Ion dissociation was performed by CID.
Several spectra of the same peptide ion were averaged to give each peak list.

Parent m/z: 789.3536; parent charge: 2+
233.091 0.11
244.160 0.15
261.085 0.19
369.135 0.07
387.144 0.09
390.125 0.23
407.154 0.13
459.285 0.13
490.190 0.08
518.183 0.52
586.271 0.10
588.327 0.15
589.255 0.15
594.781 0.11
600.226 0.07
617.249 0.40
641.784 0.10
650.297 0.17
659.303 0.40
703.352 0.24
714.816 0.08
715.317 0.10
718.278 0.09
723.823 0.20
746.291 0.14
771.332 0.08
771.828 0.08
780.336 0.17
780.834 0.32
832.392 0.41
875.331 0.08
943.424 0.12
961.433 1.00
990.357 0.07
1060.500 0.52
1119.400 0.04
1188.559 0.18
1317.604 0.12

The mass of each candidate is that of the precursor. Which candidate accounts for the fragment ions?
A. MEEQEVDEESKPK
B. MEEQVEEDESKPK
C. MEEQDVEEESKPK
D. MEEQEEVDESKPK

MEEQVEEDESKPK, choice B.

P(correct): 0.99
Identified fragments:
- y8, 961.43
- b4, 518.18
- y9, 1060.50
- y7, 832.39
- b5, 617.25
- y11++, 659.30
- p-NH3++, 780.83
- y6, 703.35
- b3, 390.13
- y12++, 723.82
- b2, 261.09
- y10, 1188.56
- p-H2O++, 780.34
- y11-H2O++, 650.30
- y2, 244.16
- a5, 589.26
- y5, 588.33
- b6, 746.29
- y4, 459.29
- y11, 1317.60
- y8-H2O, 943.42
- y10++, 594.78
- a2, 233.09
- y10-NH3++, 586.27
- y12-H2O++ M+1, 715.32
- internal EEQ, 387.14
- a4, 490.19
- y12-H2O++, 714.82
- b7, 875.33
- b8, 990.36
- internal EEQ-H2O, 369.14
- b5-NH3, 600.23
- b9, 1119.40